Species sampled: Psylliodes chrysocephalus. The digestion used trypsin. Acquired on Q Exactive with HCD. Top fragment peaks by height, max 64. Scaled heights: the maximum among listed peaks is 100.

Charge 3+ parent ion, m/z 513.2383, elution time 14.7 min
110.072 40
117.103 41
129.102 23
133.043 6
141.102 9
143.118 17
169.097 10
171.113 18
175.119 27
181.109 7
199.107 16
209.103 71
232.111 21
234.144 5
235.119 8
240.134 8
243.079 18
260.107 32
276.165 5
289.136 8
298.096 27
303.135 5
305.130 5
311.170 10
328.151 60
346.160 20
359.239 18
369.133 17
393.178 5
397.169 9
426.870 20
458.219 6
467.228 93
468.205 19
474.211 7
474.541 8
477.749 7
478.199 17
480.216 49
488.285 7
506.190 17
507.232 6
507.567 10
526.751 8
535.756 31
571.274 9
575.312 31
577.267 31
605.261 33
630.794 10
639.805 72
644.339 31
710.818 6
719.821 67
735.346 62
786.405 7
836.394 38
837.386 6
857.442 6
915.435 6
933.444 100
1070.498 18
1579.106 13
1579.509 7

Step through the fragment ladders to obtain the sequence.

Charge 3+ and m/z 513.2383 put the neutral mass of the precursor at 1536.693 Da.

y ladder, starting at 19.018 for water plus a proton, read from the C-terminus:
y1 175.119: +156.101 = R
y3 359.239: +184.120 = a gap (could be A + L/I, in either order)
y4 488.285: +129.046 = E
y5 575.312: +87.027 = S
y6 735.346: +160.034 = C(+57.02)
y7 836.394: +101.048 = T
y8 933.444: +97.050 = P
y9 1070.498: +137.054 = H
From the last y ion up to MH+: 467.20 = a gap, left open

The b series is read from the N-terminus and starts from a proton (1.007):
b2 260.107: +259.100 = a gap (could be C(+57.02) + V, or M + Q, in either order)
b3 397.169: +137.062 = H
b4 468.205: +71.036 = A
b5 605.261: +137.056 = H

From these steps alone: [gap 259.100]HAHPTC[+57.0215]SE[gap 184.120]R.

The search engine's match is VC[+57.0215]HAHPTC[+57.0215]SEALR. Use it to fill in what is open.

Gap 259.100 -> VC[+57.0215] (259.099)
Gap 184.120 -> AL (184.121)
The whole peptide comes to 1536.693 Da, against 1536.693 measured.

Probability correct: 99%
Fragment matches: 175.12 y1 +R | 359.24 y3 +AL | 488.29 y4 +E | 575.31 y5 +S | 735.35 y6 +C[+57.0215] | 836.39 y7 +T | 933.44 y8 +P | 467.23 y8^2 | 1070.50 y9 +H | 535.76 y9^2 | 571.27 y10^2 +A | 639.81 y11^2 +H | 426.87 y11^3 | 719.82 y12^2 +C[+57.0215] | 480.22 y12^3 | 260.11 b2 +VC[+57.0215] | 397.17 b3 +H | 468.21 b4 +A | 605.26 b5 +H | 303.14 b5^2 | 915.44 y8-18 | 458.22 y8-18^2 | 526.75 y9-18^2 | 630.79 y11-18^2 | 710.82 y12-18^2 | 393.18 b7-18^2 | 232.11 a2 | 577.27 a5 | 507.23 prec-18^3 | 507.57 prec-17^3 | 171.11 PT-28 internal | 181.11 HA-28 internal | 199.11 PT internal | 209.10 HA internal | 235.12 HP internal | 298.10 C[+57.0215]H internal | 346.16 HAH internal | 369.13 C[+57.0215]HA internal | 506.19 C[+57.0215]HAH internal | 110.07 immonium H | 133.04 immonium C(cam)